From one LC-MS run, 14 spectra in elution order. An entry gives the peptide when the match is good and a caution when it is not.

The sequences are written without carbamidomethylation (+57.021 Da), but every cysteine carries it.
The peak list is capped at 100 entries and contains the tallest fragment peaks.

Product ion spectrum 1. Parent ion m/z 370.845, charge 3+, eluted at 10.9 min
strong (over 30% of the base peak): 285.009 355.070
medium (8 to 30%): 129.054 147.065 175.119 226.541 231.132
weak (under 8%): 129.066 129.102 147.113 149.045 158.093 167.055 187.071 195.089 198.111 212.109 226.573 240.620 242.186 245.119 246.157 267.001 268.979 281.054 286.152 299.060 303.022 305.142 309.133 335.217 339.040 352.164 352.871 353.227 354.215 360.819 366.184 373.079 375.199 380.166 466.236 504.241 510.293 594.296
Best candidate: HGNAHQQYR [highly likely]
What each peak is: y1 at 175.119, y1-NH3 at 158.093, y4 at 594.296, b4 at 380.166, y3 at 466.236, b3 at 309.133, y5++ at 366.184, b2 at 195.089

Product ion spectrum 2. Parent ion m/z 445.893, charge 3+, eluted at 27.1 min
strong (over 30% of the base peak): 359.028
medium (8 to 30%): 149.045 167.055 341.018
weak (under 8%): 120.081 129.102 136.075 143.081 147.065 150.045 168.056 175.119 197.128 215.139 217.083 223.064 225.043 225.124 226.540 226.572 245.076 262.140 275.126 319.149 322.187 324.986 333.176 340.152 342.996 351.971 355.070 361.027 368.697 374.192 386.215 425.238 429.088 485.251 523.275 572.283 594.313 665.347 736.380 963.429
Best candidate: ELDELAAAHPNR [highly likely]
What each peak is: y3 at 386.215, a2 at 215.139, y7++ at 368.697, y7 at 736.380, y6 at 665.347, y6++ at 333.176, y1 at 175.119, y4 at 523.275, b11-H2O++ at 572.283, y5 at 594.313, b3-H2O at 340.152, y8++ at 425.238, y4++ at 262.140, b2-H2O at 225.124

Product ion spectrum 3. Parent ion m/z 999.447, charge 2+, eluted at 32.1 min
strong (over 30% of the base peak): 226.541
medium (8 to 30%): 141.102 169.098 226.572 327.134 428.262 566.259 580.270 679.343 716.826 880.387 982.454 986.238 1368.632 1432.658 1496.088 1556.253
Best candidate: APAPNDPDETVM(ox)DSNPGVR [about even]
What each peak is: y13++ at 716.826, int. PND at 327.134, b6 at 566.259, a2 at 141.102, y4 at 428.262, b2 at 169.098

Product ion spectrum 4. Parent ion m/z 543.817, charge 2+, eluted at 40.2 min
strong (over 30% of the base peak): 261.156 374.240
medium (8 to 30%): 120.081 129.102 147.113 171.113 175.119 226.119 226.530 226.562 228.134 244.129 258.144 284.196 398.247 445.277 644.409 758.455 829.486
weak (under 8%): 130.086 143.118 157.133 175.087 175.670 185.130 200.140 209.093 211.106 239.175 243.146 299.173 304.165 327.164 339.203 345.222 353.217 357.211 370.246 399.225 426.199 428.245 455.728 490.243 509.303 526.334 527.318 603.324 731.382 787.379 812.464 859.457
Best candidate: SGLANVTVVAR [highly likely]
What each peak is: y7 at 758.455, y8 at 829.486, y6 at 644.409, b3 at 258.144, y1 at 175.119, b5-NH3 at 426.199, y8-NH3 at 812.464, y3 at 345.222

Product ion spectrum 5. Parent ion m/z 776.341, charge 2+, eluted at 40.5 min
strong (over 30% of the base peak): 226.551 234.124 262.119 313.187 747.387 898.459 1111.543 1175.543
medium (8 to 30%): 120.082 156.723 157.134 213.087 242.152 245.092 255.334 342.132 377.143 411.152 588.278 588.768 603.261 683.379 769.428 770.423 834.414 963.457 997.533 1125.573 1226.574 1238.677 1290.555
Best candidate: NFDPDESPSGM(ox)LAR [highly likely]
What each peak is: y11-CH4SO at 1111.543, y11 at 1175.543, y7 at 747.387, a2 at 234.124, b2 at 262.119, b2-NH3 at 245.092, y11++ at 588.278, b3 at 377.143, y9 at 963.457, y8 at 834.414, y12-CH4SO at 1226.574, F immonium at 120.082, y12 at 1290.555, int. PDE at 342.132

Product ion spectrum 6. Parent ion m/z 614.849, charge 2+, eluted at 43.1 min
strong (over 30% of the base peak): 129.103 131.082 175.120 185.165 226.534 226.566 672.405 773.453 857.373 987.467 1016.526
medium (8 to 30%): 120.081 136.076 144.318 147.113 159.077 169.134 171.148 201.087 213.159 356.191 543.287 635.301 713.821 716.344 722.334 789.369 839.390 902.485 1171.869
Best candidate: VLNETGEVLVR [almost certain]
What each peak is: y9 at 1016.526, y1 at 175.120, a2 at 185.165, y7 at 773.453, y6 at 672.405, y8 at 902.485, b2 at 213.159

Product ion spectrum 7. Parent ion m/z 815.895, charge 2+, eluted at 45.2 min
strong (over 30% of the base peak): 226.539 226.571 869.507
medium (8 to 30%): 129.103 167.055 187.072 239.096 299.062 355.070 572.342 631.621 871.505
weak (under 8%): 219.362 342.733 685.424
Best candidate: GEEEDTTPSLPSQIK [highly likely]
What each peak is: y8 at 869.507, y5 at 572.342, b2 at 187.072, y1-H2O at 129.103, y6 at 685.424

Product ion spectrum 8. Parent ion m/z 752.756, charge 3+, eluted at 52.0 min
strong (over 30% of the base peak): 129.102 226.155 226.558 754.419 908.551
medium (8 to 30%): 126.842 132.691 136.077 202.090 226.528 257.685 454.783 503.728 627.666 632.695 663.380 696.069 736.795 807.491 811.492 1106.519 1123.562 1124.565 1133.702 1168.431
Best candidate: NGPFEVHTAAVPKPGPGQILVK [about even]
What each peak is: y9 at 908.551, y1-H2O at 129.102, y9++ at 454.783, b11-NH3 at 1106.519, y11 at 1133.702, b11 iso1 at 1124.565, y19+++ at 663.380, b11 at 1123.562, y8 at 811.492

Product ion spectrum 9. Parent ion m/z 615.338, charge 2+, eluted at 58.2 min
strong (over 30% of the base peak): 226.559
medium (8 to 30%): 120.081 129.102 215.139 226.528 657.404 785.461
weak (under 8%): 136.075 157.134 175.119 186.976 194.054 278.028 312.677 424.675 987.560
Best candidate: ELAMQAANIIR [highly likely]
What each peak is: y6 at 657.404, a2 at 215.139, y7 at 785.461, y9 at 987.560, y1 at 175.119

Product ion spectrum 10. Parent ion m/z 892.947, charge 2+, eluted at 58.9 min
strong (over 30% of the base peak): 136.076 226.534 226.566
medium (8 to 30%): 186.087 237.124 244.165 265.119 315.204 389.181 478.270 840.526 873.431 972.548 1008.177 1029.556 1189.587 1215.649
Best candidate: AAYTYDAGPNAVIYAPK [highly likely]
What each peak is: Y immonium at 136.076, y2 at 244.165, y10 at 1029.556, b4-H2O at 389.181, y12 at 1215.649, y3 at 315.204, y9 at 972.548, y4 at 478.270

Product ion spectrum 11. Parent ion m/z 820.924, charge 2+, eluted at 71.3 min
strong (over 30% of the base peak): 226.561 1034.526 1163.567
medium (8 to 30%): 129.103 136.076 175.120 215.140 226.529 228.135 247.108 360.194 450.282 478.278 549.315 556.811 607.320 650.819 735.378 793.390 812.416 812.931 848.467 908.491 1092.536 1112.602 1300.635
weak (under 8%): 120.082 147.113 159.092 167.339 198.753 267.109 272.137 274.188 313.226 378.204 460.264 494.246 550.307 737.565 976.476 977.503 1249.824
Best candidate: GLGLHEGEIADIFNR [almost certain]
What each peak is: y9 at 1034.526, y10 at 1163.567, y4 at 549.315, b5 at 478.278, y11++ at 650.819, y6 at 735.378, y11 at 1300.635, b6 at 607.320, b3 at 228.135, a5 at 450.282, b11 at 1092.536, y7 at 848.467, b8 at 793.390, precursor-NH3++ at 812.416, y1 at 175.120, F immonium at 120.082, b10 at 977.503, int. HE at 267.109, b5-H2O at 460.264, y2-NH3 at 272.137

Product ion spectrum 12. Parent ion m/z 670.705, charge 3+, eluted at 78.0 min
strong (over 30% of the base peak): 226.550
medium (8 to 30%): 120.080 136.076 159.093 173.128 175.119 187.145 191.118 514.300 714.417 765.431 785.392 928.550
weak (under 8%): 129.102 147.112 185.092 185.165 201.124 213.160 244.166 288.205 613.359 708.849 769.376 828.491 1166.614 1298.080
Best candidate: SVLHSFNPSITITVPELR [highly likely]
What each peak is: F immonium at 120.080, y6 at 714.417, b7 at 785.392, y4 at 514.300, y8 at 928.550, y1 at 175.119, y2 at 288.205, y5 at 613.359

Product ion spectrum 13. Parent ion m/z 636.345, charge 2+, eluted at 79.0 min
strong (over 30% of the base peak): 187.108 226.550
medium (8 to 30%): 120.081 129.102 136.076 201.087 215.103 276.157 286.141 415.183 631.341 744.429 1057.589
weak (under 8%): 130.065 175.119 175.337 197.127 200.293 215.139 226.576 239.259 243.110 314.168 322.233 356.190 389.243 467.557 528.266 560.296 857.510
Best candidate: DVAELIAGNLKE [almost certain]
What each peak is: a2 at 187.108, b2 at 215.103, y6 at 631.341, y7 at 744.429, b3 at 286.141, y2 at 276.157, int. AE at 201.087, y10 at 1057.589, b4 at 415.183, y8 at 857.510, y3 at 389.243, int. AGN at 243.110, b5 at 528.266

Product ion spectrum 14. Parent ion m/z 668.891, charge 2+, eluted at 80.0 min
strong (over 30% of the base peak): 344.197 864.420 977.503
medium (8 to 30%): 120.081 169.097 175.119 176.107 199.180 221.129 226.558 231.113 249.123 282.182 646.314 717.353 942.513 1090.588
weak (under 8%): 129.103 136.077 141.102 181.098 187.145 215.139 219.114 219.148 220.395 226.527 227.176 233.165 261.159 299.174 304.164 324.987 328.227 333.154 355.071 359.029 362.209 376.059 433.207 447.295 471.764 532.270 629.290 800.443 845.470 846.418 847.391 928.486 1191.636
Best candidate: PALLPPLFQQGR [highly likely]
What each peak is: F immonium at 120.081, y8 at 942.513, y1 at 175.119, b2 at 169.097, b3 at 282.182, y8++ at 471.764, a2 at 141.102, y7 at 845.470
Likely interfering peptide: FTLIFANVEER, 2+, precursor 669.86. Ions: b2 at 249.123, y2 at 304.164, b3 at 362.209, y3 at 433.207, y4 at 532.270, y5 at 646.314, y6 at 717.353, y7 at 864.420, y8 at 977.503, y9 at 1090.588, y10 at 1191.636

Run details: This one is from Fomitopsis pinicola. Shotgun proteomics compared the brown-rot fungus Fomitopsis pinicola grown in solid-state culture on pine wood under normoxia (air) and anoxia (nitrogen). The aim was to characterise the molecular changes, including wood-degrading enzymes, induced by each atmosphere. Proteolytic enzyme: trypsin. The measurements were made on Orbitrap Exploris 480.